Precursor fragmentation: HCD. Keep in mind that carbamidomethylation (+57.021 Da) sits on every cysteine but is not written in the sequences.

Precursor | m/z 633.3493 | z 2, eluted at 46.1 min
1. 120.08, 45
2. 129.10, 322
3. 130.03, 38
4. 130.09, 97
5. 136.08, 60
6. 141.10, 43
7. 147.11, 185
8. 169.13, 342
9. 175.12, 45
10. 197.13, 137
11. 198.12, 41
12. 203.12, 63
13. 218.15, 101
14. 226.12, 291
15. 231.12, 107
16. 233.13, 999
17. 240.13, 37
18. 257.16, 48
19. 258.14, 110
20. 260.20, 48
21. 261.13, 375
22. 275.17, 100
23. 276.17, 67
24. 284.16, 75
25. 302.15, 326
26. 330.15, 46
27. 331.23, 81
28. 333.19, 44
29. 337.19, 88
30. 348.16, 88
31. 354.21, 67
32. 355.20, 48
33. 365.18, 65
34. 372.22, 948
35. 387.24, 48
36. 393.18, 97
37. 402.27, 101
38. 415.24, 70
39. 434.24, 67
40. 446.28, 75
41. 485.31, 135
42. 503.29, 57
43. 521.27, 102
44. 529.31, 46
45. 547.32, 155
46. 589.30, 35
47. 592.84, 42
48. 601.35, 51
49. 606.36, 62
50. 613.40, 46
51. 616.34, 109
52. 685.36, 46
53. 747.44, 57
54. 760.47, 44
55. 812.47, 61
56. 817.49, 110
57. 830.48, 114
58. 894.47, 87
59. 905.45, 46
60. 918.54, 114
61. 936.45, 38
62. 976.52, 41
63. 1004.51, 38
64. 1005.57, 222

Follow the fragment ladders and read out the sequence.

For precursor m/z 633.3493 and charge 2+: neutral mass 1264.684 Da.

The y series goes from the C-terminus, and its starting value is water plus a proton (19.018):
y1 147.11: +128.09 = K
y2 275.17: +128.06 = Q
y3 372.22: +97.05 = P
y4 485.31: +113.09 = L/I
y5 613.40: +128.09 = K
y6 760.47: +147.07 = F
y7 817.49: +57.02 = G
y8 918.54: +101.05 = T
y9 1005.57: +87.03 = S
Step from the last y ion to MH+: 260.12 = maybe L/I + M(+15.99), or P + Y; order not shown

From the N-terminus, the b series, with one proton (1.007) as its origin:
b2 261.13: +260.12 = maybe L/I + M(+15.99), or P + Y; order not shown
b3 348.16: +87.03 = S
b? 894.47: +546.31 = a stretch of undetermined residues
Mass difference, last b ion to MH+ minus H2O: 353.21 = a stretch of undetermined residues

These steps get as far as [260.12 Da]STGFKLPQK, leaving the gaps open. Leu and Ile weigh the same, so both are written L.

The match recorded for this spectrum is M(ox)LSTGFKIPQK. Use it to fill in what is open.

260.12 = M(ox)L (calculated 260.119)
The peptide's calculated mass is 1264.685 Da.

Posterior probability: 99%
Assigned peaks:
* 147.11 = y1
* 275.17 = y2
* 372.22 = y3
* 485.31 = y4
* 613.40 = y5
* 760.47 = y6
* 817.49 = y7
* 918.54 = y8
* 1005.57 = y9
* 503.29 = y9++
* 261.13 = b2
* 348.16 = b3
* 894.47 = b8
* 129.10 = y1-H2O
* 130.09 = y1-NH3
* 257.16 = y2-H2O
* 258.14 = y2-NH3
* 354.21 = y3-H2O
* 355.20 = y3-NH3
* 197.13 = b2-CH4SO
* 284.16 = b3-CH4SO
* 330.15 = b3-H2O
* 589.30 = b6-CH4SO
* 830.48 = b8-CH4SO
* 233.13 = a2
* 601.35 = precursor-CH4SO++
* 198.12 = int PQ-CO
* 226.12 = int PQ
* 276.17 = int FK
* 333.19 = int GFK
* 393.18 = int STGF
* 434.24 = int TGFK
* 446.28 = int GFKI
* 120.08 = immonium F